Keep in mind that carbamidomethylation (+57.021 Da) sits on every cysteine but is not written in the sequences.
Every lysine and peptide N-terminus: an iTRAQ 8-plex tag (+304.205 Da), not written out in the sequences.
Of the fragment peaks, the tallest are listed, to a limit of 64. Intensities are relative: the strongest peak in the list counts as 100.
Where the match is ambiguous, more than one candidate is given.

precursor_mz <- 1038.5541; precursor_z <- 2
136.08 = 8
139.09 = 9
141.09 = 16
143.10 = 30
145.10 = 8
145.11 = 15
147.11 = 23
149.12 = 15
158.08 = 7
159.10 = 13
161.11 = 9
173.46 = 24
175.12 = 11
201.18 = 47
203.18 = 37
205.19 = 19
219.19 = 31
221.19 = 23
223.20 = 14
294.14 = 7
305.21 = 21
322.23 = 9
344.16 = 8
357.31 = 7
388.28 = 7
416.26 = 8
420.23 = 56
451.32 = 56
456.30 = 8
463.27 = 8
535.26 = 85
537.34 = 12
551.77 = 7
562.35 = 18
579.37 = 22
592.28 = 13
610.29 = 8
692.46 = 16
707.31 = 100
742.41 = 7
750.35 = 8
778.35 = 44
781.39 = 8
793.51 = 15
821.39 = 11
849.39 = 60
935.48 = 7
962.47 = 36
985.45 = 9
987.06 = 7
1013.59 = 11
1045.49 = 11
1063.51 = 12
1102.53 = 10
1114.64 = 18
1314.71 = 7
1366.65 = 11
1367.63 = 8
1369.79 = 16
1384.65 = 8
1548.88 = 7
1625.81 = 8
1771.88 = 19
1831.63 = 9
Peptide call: DDGN[Deamidated]AAITGYTIQK
How sure: 99%
Molecular formula: C76[13C]14H146N22[15N]2O31
Backbone bonds with an ion: 12 of 13
Residues the ladder does not order: G9-Y10
Annotation: 136.08 = imm Y, 305.21 = tag ion, 420.23 = b1, 451.32 = y1, 535.26 = b2, 562.35 = y2-NH3, 579.37 = y2, 592.28 = b3, 692.46 = y3, 707.31 = b4, 750.35 = a5, 778.35 = b5, 793.51 = y4, 821.39 = a6, 849.39 = b6, 962.47 = b7, 1013.59 = y6, 1045.49 = b8-H2O, 1063.51 = b8, 1102.53 = b9-H2O, 1114.64 = y7, 1366.65 = b11-H2O, 1367.63 = b11-NH3, 1369.79 = y10, 1384.65 = b11, 1625.81 = b13

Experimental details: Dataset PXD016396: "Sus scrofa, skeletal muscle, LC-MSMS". The analysed material came from Sus scrofa domesticus. Experimental condition: run type: fraction series; strain: Duroc x Landrace x Large White crossbred; material: longissimus dorsi skeletal muscle; multiplexed diets: control (1.31% lysine), lysine deficiency (0.83% lysine), lysine rescue, pooled reference; fraction: 8. Proteins were digested with trypsin. Recorded with HCD fragmentation (instrument: Orbitrap Fusion).